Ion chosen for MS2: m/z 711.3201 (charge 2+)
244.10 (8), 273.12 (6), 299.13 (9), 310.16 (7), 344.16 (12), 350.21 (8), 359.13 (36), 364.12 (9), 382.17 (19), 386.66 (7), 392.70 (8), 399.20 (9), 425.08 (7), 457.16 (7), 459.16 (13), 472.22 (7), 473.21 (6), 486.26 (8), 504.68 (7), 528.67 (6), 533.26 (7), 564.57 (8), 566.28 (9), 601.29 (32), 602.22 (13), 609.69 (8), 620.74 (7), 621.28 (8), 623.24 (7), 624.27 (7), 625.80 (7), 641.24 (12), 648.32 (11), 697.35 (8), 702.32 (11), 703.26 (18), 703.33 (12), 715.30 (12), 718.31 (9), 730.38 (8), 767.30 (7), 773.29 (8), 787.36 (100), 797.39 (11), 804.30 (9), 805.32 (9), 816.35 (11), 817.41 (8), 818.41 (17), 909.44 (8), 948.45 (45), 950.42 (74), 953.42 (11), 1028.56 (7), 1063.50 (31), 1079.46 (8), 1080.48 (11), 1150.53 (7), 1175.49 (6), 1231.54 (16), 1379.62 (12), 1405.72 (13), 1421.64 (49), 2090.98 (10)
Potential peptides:
#1 DGWLYGEHDTTK | 90%
Formula: C63H88N16O22; Mass error: -0.2 ppm; Bonds covered: 4 of 11; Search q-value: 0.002; Protein's organism: Mus musculus; Measured neutral mass: 1420.626 Da; Order not shown by the fragments: D1-W3, G6-E7, H8-K12
Ions assigned:
601.29  y(5)
787.36  y(7)
950.42  y(8)
1063.50  y(9)
359.13  b(3)
472.22  b(4)
702.32  precursor-18^2
1421.64  precursor

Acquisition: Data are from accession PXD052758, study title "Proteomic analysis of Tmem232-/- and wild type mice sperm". The sample is from Mus musculus. enzyme=trypsin. Analysis was carried out on timsTOF Pro. Processing: isotope clusters collapsed and converted to charge 1; other peaks left as measured.